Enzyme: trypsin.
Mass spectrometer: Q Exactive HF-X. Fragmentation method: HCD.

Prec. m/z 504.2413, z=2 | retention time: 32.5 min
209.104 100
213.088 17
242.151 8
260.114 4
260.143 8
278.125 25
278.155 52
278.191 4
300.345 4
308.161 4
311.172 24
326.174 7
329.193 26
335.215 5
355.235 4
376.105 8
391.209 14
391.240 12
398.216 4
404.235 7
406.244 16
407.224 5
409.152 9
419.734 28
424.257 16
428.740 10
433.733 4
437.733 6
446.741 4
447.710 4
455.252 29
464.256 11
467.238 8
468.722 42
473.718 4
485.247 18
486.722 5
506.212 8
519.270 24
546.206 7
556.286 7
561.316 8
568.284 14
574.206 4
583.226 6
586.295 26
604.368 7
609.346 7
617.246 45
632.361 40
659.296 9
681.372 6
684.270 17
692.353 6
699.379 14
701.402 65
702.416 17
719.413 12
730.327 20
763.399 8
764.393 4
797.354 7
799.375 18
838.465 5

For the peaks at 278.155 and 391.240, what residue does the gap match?
The gap is 113.085, which matches leucine or isoleucine (L/I), residue mass 113.084.

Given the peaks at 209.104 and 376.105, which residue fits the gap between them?
Difference 167.001, in line with serine (S) with phosphorylation (residue mass 166.998).

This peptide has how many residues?
Residues: 8.

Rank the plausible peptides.
AHS[Phospho]IQIMK
ID confidence: 99%

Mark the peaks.
y2 278.155
y3 391.240
y6 799.375
y7^2 468.722
b2 209.104
b3 376.105
b5 617.246
b6 730.327
y2-H2O 260.143
y6-H3PO4 701.402
y7-H3PO4 838.465
y7-H3PO4^2 419.734
b3-H3PO4 278.125
b4-H3PO4 391.209
b5-H3PO4 519.270
b6-H3PO4 632.361
b7-H3PO4 763.399
parent-H3PO4^2 455.252
internal-IQ 242.151
internal-IQI 355.235
internal-S[Phospho]IQ 409.152
internal-HS[Phospho]IQ 546.206

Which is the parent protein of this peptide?
Large ribosomal subunit protein eL20 (RPL18A, Q02543), residues 121 to 128.